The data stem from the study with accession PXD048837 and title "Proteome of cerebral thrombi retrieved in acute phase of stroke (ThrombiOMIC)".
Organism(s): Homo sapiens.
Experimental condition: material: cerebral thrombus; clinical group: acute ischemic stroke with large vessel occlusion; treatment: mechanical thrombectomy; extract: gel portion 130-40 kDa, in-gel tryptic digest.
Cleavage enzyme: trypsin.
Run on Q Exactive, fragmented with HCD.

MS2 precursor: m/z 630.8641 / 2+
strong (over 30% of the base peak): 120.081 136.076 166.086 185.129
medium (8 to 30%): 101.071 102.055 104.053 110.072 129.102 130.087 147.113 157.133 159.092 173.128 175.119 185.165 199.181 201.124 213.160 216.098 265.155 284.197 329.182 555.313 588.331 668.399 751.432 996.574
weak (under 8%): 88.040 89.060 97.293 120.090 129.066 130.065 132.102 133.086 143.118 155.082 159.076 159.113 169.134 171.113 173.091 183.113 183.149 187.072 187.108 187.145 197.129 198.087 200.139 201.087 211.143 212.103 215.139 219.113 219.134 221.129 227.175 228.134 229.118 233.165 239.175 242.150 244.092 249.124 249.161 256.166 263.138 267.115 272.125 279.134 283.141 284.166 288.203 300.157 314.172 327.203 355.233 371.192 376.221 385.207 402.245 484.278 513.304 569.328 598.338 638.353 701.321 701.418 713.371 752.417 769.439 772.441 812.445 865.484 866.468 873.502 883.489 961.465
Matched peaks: 102.055 immonium E, 120.081 immonium F, 157.133 a2+, 166.086 y1+, 185.129 b2+, 242.150 int AVA, 265.155 y2+, 272.125 int AEA, 284.197 b3+, 300.157 int VAE, 314.172 int EAL, 327.203 int NLV, 329.182 int LTN, 355.233 b4+, 371.192 int AVAE, 385.207 int AEAL, 484.278 b5+, 555.313 b6+, 668.399 b7+, 751.432 b8-H2O+, 769.439 b8+, 865.484 b9-H2O+, 866.468 b9-NH3+, 883.489 b9+, 996.574 b10+
Possible identities: {"LAVAEALTNLVF": "99%"}
Molecular formula: C59H97N13O17
Error: +0.9 ppm
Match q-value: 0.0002
Source protein: Phosphoribosylformylglycinamidine synthase (PFAS, O15067)
Specificity: one end was not made by the enzyme
Residues whose order the peaks leave open: L1-A2